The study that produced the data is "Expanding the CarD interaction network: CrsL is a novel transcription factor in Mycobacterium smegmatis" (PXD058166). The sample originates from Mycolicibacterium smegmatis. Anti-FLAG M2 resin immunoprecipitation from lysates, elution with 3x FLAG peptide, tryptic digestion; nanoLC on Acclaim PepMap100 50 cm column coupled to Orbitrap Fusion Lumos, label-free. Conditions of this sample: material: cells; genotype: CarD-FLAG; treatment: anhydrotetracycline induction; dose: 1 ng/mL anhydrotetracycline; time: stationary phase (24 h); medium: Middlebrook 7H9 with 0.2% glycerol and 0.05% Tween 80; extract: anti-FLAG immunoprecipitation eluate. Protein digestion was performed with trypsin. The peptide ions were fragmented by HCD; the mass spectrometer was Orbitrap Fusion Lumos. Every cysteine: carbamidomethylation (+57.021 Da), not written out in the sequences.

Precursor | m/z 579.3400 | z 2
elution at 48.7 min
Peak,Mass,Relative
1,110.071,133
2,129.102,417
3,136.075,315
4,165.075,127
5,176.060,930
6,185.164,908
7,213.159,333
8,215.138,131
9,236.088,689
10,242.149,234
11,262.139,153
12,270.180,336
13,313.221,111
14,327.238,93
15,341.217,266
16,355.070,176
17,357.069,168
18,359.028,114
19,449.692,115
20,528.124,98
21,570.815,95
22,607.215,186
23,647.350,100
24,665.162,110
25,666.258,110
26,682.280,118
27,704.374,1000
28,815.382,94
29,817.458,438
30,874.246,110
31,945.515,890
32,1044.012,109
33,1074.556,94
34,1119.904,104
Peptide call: VLGAIGVIEMR
Estimated confidence: 0.99
Competing matches: none
Mods: none; Elemental formula: C51H92N14O14S; Precursor error: +1.4 ppm; Protein: Adenosylmethionine-8-amino-7-oxononanoate aminotransferase (bioA, I7FDI4); Observed mass: 1156.665 Da; Order not fixed by the main ion series: V1-L2, V7-R11
Explained peaks: 704.374 (y6), 185.164 (a2), 945.515 (y9), 817.458 (y7), 270.180 (b3), 213.159 (b2), 341.217 (b4), 242.149 (internal-LGA), 313.221 (a4), 647.350 (y5)